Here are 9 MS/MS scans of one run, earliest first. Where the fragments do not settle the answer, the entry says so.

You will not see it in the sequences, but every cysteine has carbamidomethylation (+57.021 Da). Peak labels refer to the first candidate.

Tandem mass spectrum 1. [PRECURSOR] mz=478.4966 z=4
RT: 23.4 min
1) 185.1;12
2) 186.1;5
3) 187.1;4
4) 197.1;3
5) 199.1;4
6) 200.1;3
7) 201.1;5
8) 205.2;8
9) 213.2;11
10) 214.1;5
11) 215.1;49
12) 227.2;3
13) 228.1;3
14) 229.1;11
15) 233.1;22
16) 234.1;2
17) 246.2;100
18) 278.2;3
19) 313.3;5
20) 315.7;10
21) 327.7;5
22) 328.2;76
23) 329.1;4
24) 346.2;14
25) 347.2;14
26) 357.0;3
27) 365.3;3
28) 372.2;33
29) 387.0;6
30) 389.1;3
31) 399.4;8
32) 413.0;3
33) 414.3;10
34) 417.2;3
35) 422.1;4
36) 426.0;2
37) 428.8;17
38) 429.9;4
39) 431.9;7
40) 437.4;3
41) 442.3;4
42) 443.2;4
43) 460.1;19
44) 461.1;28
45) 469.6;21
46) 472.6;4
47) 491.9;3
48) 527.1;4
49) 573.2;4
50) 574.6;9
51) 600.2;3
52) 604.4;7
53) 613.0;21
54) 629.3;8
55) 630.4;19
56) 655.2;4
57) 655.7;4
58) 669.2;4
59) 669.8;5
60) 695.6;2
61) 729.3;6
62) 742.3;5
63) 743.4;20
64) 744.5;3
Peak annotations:
| m/z | ion |
|---|---|
| 205.2 | y2 |
| 573.2 | y6 |
| 630.4 | y7 |
| 743.4 | y8 |
| 201.1 | b2 |
| 215.1 | b4²⁺ |
| 629.3 | b6 |
| 742.3 | b7 |
| 744.5 | y8 13C |
Candidate: VTDLAELPSEILGAPEAAD 0.80

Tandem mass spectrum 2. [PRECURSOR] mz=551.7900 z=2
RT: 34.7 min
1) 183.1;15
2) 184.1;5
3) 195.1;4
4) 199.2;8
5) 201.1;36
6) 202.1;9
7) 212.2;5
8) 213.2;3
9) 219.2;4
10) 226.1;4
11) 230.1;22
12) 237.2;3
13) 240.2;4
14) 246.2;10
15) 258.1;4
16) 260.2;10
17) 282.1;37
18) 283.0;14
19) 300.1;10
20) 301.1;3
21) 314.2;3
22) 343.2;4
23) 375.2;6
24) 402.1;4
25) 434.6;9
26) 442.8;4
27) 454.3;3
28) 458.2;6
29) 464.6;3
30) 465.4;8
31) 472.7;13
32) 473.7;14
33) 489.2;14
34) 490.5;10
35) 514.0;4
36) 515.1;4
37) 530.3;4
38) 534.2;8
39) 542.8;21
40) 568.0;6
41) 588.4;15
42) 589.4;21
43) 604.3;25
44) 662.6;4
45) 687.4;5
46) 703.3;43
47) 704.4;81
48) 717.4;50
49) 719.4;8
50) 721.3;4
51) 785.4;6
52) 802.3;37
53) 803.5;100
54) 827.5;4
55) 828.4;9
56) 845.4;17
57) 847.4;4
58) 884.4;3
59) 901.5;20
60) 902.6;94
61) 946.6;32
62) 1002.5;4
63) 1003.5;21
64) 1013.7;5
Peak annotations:
| m/z | ion |
|---|---|
| 246.2 | y2 |
| 375.2 | y3 |
| 589.4 | y5 |
| 704.4 | y6 |
| 803.5 | y7 |
| 902.6 | y8 |
| 1003.5 | y9 |
| 201.1 | b2 |
| 300.1 | b3 |
| 687.4 | y6-NH3 |
| 785.4 | y7-H2O |
| 884.4 | y8-H2O |
| 183.1 | b2-H2O |
| 282.1 | b3-H2O |
| 542.8 | parent-H2O²⁺ |
Candidate: VTVVDVN[+0.9840]EAR 0.70

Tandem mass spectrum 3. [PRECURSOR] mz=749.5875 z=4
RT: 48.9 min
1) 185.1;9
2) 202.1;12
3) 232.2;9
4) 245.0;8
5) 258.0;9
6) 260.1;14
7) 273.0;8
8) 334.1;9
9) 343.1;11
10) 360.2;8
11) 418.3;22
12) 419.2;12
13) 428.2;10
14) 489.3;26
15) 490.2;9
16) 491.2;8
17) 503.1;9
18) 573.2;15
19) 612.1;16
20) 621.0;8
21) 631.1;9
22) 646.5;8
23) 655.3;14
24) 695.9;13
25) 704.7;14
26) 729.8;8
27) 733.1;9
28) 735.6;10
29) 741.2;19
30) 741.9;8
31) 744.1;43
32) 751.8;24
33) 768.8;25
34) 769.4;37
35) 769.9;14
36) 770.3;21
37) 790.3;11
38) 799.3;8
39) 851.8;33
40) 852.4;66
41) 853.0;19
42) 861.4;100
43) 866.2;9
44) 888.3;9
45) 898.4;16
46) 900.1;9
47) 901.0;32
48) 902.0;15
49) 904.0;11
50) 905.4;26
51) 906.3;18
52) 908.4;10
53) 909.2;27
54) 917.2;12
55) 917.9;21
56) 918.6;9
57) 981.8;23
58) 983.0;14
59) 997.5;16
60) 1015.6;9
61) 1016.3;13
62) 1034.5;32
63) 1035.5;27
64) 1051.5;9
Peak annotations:
| m/z | ion |
|---|---|
| 232.2 | y2 |
| 418.3 | y4 |
| 489.3 | y5 |
| 790.3 | y8 |
| 729.8 | y14²⁺ |
| 245.0 | b2 |
| 360.2 | b3 |
| 769.4 | b13²⁺ |
| 861.4 | b15²⁺ |
| 852.4 | b15-H2O²⁺ |
| 655.3 | b11²⁺ or b17³⁺ |
| 917.9 | b16²⁺ or y25³⁺ |
| 490.2 | y5 13C |
Candidate: FPDREEN[+0.9840]PVHSVEPSIQENGDEAGEGR 0.60 / FPDREENPVHSVEPSIQEN[+0.9840]GDEAGEGR 0.20
These differ only in where the modification sits.

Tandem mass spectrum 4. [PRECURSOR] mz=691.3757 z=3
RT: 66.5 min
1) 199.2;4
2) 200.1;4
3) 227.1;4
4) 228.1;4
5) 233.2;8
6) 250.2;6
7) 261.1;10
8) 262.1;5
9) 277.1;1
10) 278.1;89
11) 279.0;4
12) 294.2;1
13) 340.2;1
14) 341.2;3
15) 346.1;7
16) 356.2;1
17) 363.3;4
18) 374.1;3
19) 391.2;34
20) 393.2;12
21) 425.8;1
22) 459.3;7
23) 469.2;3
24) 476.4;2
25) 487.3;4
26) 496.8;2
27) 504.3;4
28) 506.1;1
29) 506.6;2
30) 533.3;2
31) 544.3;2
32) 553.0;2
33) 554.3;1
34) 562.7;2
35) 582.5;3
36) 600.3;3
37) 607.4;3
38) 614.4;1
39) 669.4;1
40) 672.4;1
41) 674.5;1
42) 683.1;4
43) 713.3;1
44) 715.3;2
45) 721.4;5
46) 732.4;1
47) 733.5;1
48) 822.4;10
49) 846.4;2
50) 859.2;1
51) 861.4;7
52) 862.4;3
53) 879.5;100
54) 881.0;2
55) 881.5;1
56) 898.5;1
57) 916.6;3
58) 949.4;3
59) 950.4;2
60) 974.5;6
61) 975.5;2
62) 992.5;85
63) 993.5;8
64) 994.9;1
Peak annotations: no ion series assigned
Candidate: no peptide assigned

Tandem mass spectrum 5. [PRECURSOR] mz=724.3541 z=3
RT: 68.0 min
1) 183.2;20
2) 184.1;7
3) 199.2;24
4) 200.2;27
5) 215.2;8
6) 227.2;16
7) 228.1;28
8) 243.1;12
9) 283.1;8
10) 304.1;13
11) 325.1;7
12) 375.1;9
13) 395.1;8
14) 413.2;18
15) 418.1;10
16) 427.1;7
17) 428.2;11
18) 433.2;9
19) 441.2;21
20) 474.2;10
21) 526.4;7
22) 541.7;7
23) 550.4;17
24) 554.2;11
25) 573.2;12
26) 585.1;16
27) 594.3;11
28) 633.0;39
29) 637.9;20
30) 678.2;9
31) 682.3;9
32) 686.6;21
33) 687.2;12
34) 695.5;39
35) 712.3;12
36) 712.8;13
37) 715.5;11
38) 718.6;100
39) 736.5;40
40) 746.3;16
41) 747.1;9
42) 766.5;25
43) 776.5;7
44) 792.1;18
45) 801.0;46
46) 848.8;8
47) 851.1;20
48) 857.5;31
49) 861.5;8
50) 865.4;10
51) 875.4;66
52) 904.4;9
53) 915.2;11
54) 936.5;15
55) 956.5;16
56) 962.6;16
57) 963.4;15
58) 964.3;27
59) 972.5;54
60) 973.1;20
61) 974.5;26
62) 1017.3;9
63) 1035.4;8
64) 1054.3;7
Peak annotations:
| m/z | ion |
|---|---|
| 418.1 | y4 |
| 861.5 | y8 |
| 962.6 | y9 |
| 550.4 | y10²⁺ |
| 687.2 | y12²⁺ |
| 736.5 | y13²⁺ |
| 801.0 | y14²⁺ |
| 857.5 | y15²⁺ |
| 915.2 | y16²⁺ |
| 972.5 | y17²⁺ |
| 228.1 | b2 |
| 712.8 | b12²⁺ |
| 325.1 | b3-H2O |
| 441.2 | b4-NH3 |
| 554.2 | b5-NH3 |
| 682.3 | b6-H2O |
| 718.6 | parent-H2O³⁺ |
Candidate: QVDDLEVWSHTNDTIGSVR 0.90
Chemical formula: C92H143N27O34
Calculated mass: 2170.0291 Da

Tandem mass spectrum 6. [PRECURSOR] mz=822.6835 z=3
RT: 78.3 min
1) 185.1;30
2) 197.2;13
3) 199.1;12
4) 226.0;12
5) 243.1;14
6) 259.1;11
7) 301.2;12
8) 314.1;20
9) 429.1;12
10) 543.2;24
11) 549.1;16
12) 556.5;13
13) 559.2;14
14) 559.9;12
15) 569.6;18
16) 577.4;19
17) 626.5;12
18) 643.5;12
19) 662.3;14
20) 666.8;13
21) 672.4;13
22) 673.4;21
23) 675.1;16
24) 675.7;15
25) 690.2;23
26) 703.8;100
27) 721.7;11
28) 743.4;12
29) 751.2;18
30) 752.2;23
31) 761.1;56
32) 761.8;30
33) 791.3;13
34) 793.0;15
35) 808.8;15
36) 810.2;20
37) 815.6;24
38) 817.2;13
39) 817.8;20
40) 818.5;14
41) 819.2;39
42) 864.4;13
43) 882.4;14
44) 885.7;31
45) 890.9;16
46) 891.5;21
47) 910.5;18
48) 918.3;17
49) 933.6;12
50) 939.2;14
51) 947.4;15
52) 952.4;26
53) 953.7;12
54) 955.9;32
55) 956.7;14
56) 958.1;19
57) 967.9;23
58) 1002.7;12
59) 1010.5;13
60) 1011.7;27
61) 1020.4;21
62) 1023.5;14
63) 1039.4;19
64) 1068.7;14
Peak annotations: no ion series assigned
Candidate: no confident match

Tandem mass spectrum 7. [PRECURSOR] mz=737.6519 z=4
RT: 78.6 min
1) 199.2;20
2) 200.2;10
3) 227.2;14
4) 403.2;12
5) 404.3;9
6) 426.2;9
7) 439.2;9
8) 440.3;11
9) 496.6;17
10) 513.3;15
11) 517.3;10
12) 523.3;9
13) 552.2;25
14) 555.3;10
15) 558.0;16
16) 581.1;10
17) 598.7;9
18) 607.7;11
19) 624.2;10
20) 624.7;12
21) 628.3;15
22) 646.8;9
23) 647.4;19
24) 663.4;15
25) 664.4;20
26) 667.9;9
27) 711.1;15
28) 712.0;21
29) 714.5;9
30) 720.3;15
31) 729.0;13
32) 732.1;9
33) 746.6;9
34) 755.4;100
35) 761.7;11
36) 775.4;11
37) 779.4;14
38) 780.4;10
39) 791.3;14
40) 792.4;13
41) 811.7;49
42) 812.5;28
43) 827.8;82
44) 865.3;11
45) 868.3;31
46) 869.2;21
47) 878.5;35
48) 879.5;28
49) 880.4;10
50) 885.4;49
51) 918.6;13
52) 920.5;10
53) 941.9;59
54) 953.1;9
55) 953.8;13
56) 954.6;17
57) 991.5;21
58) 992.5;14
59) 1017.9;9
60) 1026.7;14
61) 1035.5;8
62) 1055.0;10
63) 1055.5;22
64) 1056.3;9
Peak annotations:
| m/z | ion |
|---|---|
| 991.5 | y8 |
| 755.4 | y13²⁺ |
| 811.7 | y14²⁺ |
| 868.3 | y15²⁺ |
| 953.1 | y17²⁺ |
| 1017.9 | y18²⁺ |
| 720.3 | b14²⁺ |
| 440.3 | b5-H2O |
| 992.5 | y8 13C |
Candidate: PADSSLQQSEAVILSETISPLRPQRPK 0.85
Chemical formula: C127H215N37O43
Calculated mass: 2946.5774 Da
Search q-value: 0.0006
Organism: Mus musculus

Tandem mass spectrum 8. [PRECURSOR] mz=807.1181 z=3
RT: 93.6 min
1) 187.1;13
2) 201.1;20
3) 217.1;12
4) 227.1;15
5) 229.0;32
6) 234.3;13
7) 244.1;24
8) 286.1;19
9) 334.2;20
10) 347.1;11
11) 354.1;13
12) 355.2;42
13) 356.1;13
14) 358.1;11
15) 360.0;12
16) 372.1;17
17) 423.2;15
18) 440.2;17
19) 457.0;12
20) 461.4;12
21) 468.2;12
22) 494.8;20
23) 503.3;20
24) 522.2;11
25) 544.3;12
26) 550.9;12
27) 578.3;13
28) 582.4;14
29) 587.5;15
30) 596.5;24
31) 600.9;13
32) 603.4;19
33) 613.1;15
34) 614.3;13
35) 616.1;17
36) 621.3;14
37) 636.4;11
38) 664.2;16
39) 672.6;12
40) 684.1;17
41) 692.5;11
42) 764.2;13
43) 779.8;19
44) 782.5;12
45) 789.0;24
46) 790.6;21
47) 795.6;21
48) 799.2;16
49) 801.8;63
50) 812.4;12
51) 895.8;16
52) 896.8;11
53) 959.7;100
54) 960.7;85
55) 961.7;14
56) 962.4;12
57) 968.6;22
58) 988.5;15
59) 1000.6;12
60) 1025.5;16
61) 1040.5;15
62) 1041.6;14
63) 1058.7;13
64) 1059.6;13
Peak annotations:
| m/z | ion |
|---|---|
| 234.3 | y2 |
| 347.1 | y3 |
| 503.3 | y5 |
| 959.7 | y9 |
| 1058.7 | y10 |
| 790.6 | y15²⁺ |
| 244.1 | b2 |
| 372.1 | b3 |
| 779.8 | b14²⁺ |
| 217.1 | y2-NH3 |
| 227.1 | b2-NH3 |
| 354.1 | b3-H2O |
| 355.2 | b3-NH3 |
| 468.2 | b4-NH3 |
| 356.1 | b3-NH3 13C |
Candidate: QDQIQQVVN[+0.9840]HGLVPFLVGVLSK 0.55

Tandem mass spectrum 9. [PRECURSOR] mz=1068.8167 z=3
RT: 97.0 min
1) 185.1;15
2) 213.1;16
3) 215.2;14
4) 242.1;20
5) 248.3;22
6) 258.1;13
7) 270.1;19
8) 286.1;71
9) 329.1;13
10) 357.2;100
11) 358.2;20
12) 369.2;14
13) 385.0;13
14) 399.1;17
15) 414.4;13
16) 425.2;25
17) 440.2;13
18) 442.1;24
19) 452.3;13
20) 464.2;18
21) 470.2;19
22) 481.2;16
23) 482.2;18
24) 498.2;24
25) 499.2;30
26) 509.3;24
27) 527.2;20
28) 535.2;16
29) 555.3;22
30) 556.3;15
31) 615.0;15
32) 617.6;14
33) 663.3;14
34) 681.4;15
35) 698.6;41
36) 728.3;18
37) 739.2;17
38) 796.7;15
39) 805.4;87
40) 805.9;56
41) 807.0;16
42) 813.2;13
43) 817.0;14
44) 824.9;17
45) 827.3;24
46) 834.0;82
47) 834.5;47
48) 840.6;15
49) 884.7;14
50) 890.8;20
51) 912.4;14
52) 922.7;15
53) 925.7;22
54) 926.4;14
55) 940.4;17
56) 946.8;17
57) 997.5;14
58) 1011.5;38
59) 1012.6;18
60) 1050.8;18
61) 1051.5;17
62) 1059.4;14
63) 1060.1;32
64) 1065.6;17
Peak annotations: no ion series assigned
Candidate: unassigned

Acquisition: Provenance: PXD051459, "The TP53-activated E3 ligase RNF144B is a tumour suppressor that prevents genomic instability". The sample derives from Mus musculus. The study asks which proteins the TP53 target E3 ubiquitin ligase RNF144B controls during suppression of transformation. Oncogene-expressing (E1A and HRas G12V) mouse embryonic fibroblasts carrying a control shRNA against Renilla luciferase or an shRNA against Rnf144b were compared by label-free steady-state proteomics in three biological replicates each. Peptides were generated by digestion with trypsin. Peptides were fragmented with HCD and the spectra were recorded on Orbitrap Eclipse. Low-resolution MS/MS; allow 0.5 m/z on fragment masses.